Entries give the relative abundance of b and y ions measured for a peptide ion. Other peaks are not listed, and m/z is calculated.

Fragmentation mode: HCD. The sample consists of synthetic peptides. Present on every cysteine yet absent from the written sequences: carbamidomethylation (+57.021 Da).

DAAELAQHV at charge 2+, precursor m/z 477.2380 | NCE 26
pk 118.086 11 y1+
pk 187.071 100 b2+
pk 255.145 43 y2+
pk 258.108 52 b3+
pk 383.204 15 y3+
pk 384.206 12 y7++
pk 387.151 30 b4+
pk 418.698 16 b8++
pk 454.241 71 y4+
pk 500.235 7 b5+
pk 567.325 93 y5+
pk 696.367 61 y6+
pk 767.405 79 y7+

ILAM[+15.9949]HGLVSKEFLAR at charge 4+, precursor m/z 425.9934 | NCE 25
pk 175.119 3 y1+
pk 227.175 10 b2+
pk 246.156 6 y2+
pk 359.240 6 y3+
pk 382.227 5 y6++
pk 419.575 11 y11+++
pk 425.743 11 y7++
pk 426.244 21 b8++
pk 468.587 14 y12+++
pk 475.277 5 y8++
pk 492.266 100 y13+++
pk 506.309 17 y4+
pk 529.961 93 y14+++
pk 531.819 3 y9++
pk 560.330 13 y10++
pk 628.859 35 y11++
pk 635.351 20 y5+
pk 639.328 3 b6+
pk 702.377 8 y12++
pk 737.895 4 y13++
pk 763.446 2 y6+
pk 850.478 5 y7+
pk 851.481 2 b8+

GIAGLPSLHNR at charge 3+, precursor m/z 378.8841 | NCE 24
pk 171.113 13 b2+
pk 242.150 6 b3+
pk 289.162 2 y2+
pk 313.672 2 y5++
pk 362.198 100 y6++
pk 418.741 7 y7++
pk 426.221 6 y3+
pk 447.251 8 y8++
pk 482.770 33 y9++
pk 539.305 4 y4+
pk 626.337 8 y5+
pk 723.390 32 y6+

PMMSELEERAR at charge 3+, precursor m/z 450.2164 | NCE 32
pk 175.119 8 y1+
pk 201.632 2 y3++
pk 229.101 10 b2+
pk 246.156 3 y2+
pk 266.154 12 y4++
pk 387.217 11 y6++
pk 402.257 3 y3+
pk 451.738 3 y7++
pk 495.254 27 y8++
pk 531.300 3 y4+
pk 560.774 96 y9++
pk 626.295 100 y10++
pk 660.342 2 y5+
pk 773.426 2 y6+
pk 989.501 4 y8+

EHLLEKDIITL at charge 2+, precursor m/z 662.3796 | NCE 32
pk 132.102 18 y1+
pk 233.150 100 y2+
pk 267.109 99 b2+
pk 380.193 53 b3+
pk 433.224 11 b7++
pk 489.766 29 b8++
pk 493.277 18 b4+
pk 622.320 21 b5+
pk 750.414 8 b6+
pk 831.482 12 y7+
pk 865.441 36 b7+
pk 944.566 14 y8+
pk 978.525 52 b8+
pk 1057.650 14 y9+
pk 1091.609 40 b9+

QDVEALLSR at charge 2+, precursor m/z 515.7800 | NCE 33
pk 175.119 14 y1+
pk 244.093 31 b2+
pk 244.663 2 y4++
pk 262.151 32 y2+
pk 343.161 13 b3+
pk 375.235 52 y3+
pk 472.204 2 b4+
pk 488.319 58 y4+
pk 559.356 100 y5+
pk 688.399 98 y6+
pk 787.467 59 y7+
pk 902.494 23 y8+

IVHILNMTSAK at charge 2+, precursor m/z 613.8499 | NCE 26
pk 147.113 2 y1+
pk 213.160 3 b2+
pk 305.182 1 y3+
pk 350.219 20 b3+
pk 463.303 7 b4+
pk 507.774 100 y9++
pk 557.308 8 y10++
pk 576.387 3 b5+
pk 651.313 7 y6+
pk 764.397 20 y7+
pk 877.481 19 y8+
pk 922.518 1 b8+
pk 1014.540 12 y9+

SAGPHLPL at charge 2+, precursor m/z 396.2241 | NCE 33
pk 132.102 4 y1+
pk 159.076 64 b2+
pk 216.098 8 b3+
pk 225.608 4 b5++
pk 229.155 100 y2+
pk 282.150 5 b6++
pk 313.151 2 b4+
pk 317.190 4 y6++
pk 342.239 9 y3+
pk 352.708 3 y7++
pk 450.210 38 b5+
pk 479.298 5 y4+
pk 563.294 29 b6+
pk 576.350 6 y5+
pk 633.372 15 y6+
pk 660.346 2 b7+
pk 704.409 4 y7+

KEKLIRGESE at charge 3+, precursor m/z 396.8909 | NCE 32
pk 148.060 100 y1+
pk 235.092 22 y2+
pk 258.145 16 b2+
pk 384.758 14 b6++
pk 386.240 8 b3+
pk 413.269 6 b7++
pk 477.790 37 b8++
pk 521.306 31 b9++
pk 577.258 16 y5+
pk 690.342 12 y6+
pk 803.426 8 y7+

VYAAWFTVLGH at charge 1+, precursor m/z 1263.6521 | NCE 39
pk 156.077 85 y1+
pk 213.098 76 y2+
pk 263.139 72 b2+
pk 326.182 30 y3+
pk 334.176 100 b3+
pk 405.213 28 b4+
pk 591.293 12 b5+
pk 738.361 7 b6+

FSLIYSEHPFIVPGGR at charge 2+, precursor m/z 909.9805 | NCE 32
pk 175.119 5 y1+
pk 235.108 11 b2+
pk 289.162 3 y3+
pk 348.192 18 b3+
pk 386.215 66 y4+
pk 421.748 2 y8++
pk 461.276 9 b4+
pk 485.283 24 y5+
pk 490.277 5 y9++
pk 598.367 5 y6+
pk 624.339 2 b5+
pk 679.846 13 y12++
pk 711.371 2 b6+
pk 736.388 8 y13++
pk 745.436 7 y7+
pk 792.930 6 y14++
pk 836.446 2 y15++
pk 840.414 2 b7+
pk 842.488 100 y8+
pk 977.473 16 b8+
pk 979.547 28 y9+
pk 1074.526 1 b9+
pk 1108.590 11 y10+
pk 1195.622 25 y11+
pk 1221.594 3 b10+
pk 1334.678 6 b11+
pk 1358.685 31 y12+
pk 1433.746 8 b12+
pk 1471.769 5 y13+

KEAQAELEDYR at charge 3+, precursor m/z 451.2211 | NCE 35
pk 175.119 20 y1+
pk 229.124 3 b4++
pk 258.145 4 b2+
pk 264.642 1 b5++
pk 329.182 8 b3+
pk 338.182 100 y2+
pk 348.172 2 y5++
pk 453.209 24 y3+
pk 457.241 12 b4+
pk 528.278 20 b5+
pk 582.252 38 y4+
pk 657.320 18 b6+
pk 695.336 30 y5+
pk 770.404 2 b7+
pk 824.378 5 y6+

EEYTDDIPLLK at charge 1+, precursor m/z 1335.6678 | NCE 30
pk 147.113 2 y1+
pk 259.092 4 b2+
pk 260.197 14 y2+
pk 373.281 3 y3+
pk 422.156 4 b3+
pk 470.334 100 y4+
pk 523.203 2 b4+
pk 583.418 15 y5+
pk 638.230 2 b5+
pk 698.445 5 y6+
pk 753.257 13 b6+
pk 813.472 2 y7+
pk 866.341 6 b7+
pk 914.519 2 y8+
pk 963.394 3 b8+
pk 1076.478 3 b9+
pk 1077.583 2 y9+
pk 1189.562 1 b10+